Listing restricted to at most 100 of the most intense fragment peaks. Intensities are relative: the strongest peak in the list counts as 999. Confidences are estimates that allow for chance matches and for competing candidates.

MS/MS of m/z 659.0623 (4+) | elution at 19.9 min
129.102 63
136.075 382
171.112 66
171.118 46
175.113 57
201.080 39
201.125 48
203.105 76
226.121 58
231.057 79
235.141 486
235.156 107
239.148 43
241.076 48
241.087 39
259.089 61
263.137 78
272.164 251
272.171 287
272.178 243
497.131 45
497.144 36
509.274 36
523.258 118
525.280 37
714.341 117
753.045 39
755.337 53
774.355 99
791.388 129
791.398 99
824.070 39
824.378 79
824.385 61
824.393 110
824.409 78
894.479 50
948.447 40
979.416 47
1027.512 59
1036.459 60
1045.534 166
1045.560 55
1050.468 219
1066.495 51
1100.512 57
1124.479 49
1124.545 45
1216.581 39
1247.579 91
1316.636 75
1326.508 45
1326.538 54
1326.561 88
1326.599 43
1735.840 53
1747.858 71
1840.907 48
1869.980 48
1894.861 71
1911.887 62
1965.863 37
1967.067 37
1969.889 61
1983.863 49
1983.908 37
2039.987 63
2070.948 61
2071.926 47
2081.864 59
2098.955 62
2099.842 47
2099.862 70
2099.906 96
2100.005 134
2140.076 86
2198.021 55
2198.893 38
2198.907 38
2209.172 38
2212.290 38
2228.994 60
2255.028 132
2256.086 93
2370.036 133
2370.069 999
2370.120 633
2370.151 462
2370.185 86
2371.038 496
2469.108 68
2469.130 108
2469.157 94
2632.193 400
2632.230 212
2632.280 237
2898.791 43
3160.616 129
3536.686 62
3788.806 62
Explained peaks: 2371.038 is y20 | 235.141 is a2 | 136.075 is Imm-Y | 272.171 is y2 | 1045.534 is y9 | 523.258 is y9++ | 714.341 is y18+++ | 824.393 is y21+++ 13C | 2256.086 is y19 | 1247.579 is y11 | 263.137 is b2 | 1894.861 is y16-NH3 | 1747.858 is y15-NH3 | 2039.987 is y17 | 1911.887 is y16 | 824.385 is y14-H2O++ | 1027.512 is y9-H2O | 175.113 is y1 | 755.337 is y13++ | 1124.545 is b9 | 824.070 is y21+++
Possible sequences:
- YVDDTQFVRFDSDAASQRMEPR (0.99)
Formula: C112H169N33O39S | Matched intensity: 27% | Bonds covered: 11 of 21 | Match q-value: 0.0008 | From protein: HLA class I histocompatibility antigen, A alpha chain (HLA-A, P04439) | Position in protein: 51-72 | Order not shown by the fragments: F7-R9, F10-D11, S12-D13, A14-E20

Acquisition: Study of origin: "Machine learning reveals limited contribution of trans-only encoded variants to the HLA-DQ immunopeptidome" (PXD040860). The sample was prepared from Homo sapiens. Experimental condition: run type: fraction series; strain: IHW09031; material: HLA-homozygous B lymphoblastoid cells; medium: RPMI with 15% fetal bovine serum and sodium pyruvate; extract: HLA-DQ-bound peptides (SPVL3 antibody affinity eluate); fraction: RP-HPLC fraction 21. Keep in mind that nobody digested this sample with a protease before measuring it. Mass spectrometer used: TripleTOF 5600.